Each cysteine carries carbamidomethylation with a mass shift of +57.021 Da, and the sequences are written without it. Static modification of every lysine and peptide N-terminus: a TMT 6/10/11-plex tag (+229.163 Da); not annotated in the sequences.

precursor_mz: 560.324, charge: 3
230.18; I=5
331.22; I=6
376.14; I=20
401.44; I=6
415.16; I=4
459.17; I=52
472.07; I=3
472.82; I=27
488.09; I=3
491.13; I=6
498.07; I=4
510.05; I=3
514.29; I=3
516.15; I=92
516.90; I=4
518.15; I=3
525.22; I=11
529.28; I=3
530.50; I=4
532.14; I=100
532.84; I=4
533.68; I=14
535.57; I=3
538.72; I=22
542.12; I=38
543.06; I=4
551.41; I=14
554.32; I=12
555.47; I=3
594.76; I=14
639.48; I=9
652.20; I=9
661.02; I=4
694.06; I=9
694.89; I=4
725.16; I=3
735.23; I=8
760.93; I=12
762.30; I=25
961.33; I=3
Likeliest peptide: QTEFIITSEILR (fair)
Precursor neutral mass: 1677.950 Da
Fragment matches:
- b2, 459.17
- y8^2, 472.82
- b7^2, 532.14
- prec-H2O^3, 554.32
- y11-H2O^2, 652.20
- b4, 735.23
- b6, 961.33

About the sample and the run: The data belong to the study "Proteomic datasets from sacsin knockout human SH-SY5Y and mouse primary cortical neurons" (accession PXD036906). Source species: Mus musculus. Digestion enzyme: trypsin. Fragment ions were generated by CID. MS2 resolution: low (0.5 m/z tolerance).